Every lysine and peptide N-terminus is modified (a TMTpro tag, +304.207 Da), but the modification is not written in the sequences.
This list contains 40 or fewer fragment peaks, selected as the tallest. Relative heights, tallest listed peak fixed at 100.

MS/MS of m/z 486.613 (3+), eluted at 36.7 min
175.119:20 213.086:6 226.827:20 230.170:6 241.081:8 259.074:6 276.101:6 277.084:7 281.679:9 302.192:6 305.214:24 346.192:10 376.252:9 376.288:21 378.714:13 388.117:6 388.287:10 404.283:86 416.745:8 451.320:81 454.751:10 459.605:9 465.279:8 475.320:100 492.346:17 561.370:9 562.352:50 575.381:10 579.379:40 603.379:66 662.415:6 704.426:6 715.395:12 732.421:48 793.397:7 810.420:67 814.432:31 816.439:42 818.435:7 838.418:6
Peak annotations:
475.320 → b2
404.283 → b1
451.320 → y1
603.379 → b3
562.352 → y2-NH3
732.421 → b4
579.379 → y2
305.214 → intact tag
376.288 → a1
715.395 → b4-NH3
575.381 → a3
281.679 → y2-NH3(2+)
561.370 → y2-H2O
465.279 → prec-CH4SO(3+)
277.084 → internal EM(+15.99)
662.415 → y3-CH4SO
704.426 → a4
259.074 → internal EM(+15.99)-H2O
276.101 → internal M(+15.99)Q
Putative peptide: VAQEM(+15.99)QK
Chance of being right: 99%
Modified residues: oxidation on M5 | Intensity explained: 65%

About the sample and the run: Enzyme used for proteolysis: trypsin. Instrument | Orbitrap Fusion Lumos.